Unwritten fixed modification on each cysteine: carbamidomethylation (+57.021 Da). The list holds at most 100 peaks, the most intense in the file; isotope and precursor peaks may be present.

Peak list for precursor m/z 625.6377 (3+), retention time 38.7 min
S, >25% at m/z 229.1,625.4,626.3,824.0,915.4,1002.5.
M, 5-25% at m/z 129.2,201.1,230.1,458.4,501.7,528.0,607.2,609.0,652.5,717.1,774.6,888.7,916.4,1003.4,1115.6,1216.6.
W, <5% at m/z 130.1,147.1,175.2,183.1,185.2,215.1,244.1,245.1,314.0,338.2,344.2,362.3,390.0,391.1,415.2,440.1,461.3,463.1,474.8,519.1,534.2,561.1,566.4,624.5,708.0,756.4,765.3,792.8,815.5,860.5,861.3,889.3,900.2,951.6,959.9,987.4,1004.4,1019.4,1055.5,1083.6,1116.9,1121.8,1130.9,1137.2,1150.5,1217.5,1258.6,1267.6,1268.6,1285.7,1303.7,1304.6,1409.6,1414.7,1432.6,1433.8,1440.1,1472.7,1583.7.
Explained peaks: {"175.2": "y(1)", "201.1": "a(2)", "229.1": "b(2)", "458.4": "y(7) 2+", "501.7": "y(8) 2+", "609.0": "y(10) 2+", "652.5": "y(11) 2+", "708.0": "y(12)-H2O 2+", "717.1": "y(12) 2+", "765.3": "y(13)-H2O 2+", "774.6": "y(13) 2+", "824.0": "y(14) 2+", "888.7": "y(15) 2+", "915.4": "y(7)", "916.4": "y(7) 13C", "1002.5": "y(8)", "1003.4": "y(8) 13C", "1115.6": "y(9)", "1216.6": "y(10)", "1217.5": "y(10) 13C", "1285.7": "y(11)-H2O", "1303.7": "y(11)", "1304.6": "y(11) 13C"}
Possible identities:
* VEVDESTLSPEEQKER (prob. 0.99)
Mods: none
Mass error: +0.4 ppm
Bonds covered: 10 of 15
Protein match: Splicing factor 3B subunit 1 (sf3b1, F1QQZ1)
Observed mass: 1873.891 Da
Cleavage: one end was not made by the enzyme

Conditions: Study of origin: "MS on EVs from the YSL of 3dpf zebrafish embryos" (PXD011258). The specimen is from Danio rerio. Experimental condition: material: extracellular vesicles. Protein cleavage by trypsin. Acquisition: HCD on LTQ Orbitrap. MS2 resolution: low (0.5 m/z tolerance).